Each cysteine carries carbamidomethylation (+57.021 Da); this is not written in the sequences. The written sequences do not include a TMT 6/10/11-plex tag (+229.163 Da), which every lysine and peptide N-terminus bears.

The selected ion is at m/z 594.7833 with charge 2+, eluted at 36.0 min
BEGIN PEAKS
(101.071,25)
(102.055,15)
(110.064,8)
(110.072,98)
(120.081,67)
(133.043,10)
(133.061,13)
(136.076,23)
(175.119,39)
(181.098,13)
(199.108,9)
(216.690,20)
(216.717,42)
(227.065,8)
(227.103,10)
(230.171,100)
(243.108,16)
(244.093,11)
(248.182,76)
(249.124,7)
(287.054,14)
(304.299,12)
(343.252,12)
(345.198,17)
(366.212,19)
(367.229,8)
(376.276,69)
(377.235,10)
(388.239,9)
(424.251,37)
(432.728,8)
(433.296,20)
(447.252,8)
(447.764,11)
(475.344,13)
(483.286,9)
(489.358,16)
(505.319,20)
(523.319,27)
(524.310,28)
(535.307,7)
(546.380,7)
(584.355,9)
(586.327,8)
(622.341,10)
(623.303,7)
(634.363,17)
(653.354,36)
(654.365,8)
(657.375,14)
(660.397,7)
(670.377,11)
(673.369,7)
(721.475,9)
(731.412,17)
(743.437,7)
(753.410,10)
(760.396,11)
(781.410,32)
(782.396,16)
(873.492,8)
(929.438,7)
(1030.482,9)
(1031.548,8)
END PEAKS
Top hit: FFEQM[Oxidation]QN
P(correct): 0.98
Modified residues: oxidation on M5; Monoisotopic mass: 1187.5484 Da; Precursor mass error: +3.1 ppm; Explained intensity: 29%; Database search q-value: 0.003; Precursor neutral mass: 1187.552 Da; Order not shown by the fragments: M5-Q6
Peaks accounted for: 230.171 [tag ion], 120.081 [imm F], 653.354 [b3+], 781.410 [b4+], 524.310 [b2+], 101.071 [imm Q], 243.108 [y2-H2O+], 102.055 [imm E], 133.061 [y1+], 244.093 [y2-NH3+], 377.235 [b1+], 753.410 [a4+]

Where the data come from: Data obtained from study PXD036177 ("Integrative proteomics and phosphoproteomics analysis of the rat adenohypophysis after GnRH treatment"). Sample source (organism): Rattus norvegicus. Conditions of this sample: material: adenohypophysis; multiplexed conditions: negative control and GnRH (gonadorelin) treated. Peptides were produced with trypsin as the protease. For these measurements the instrument was Q Exactive HF and fragmentation was done by HCD.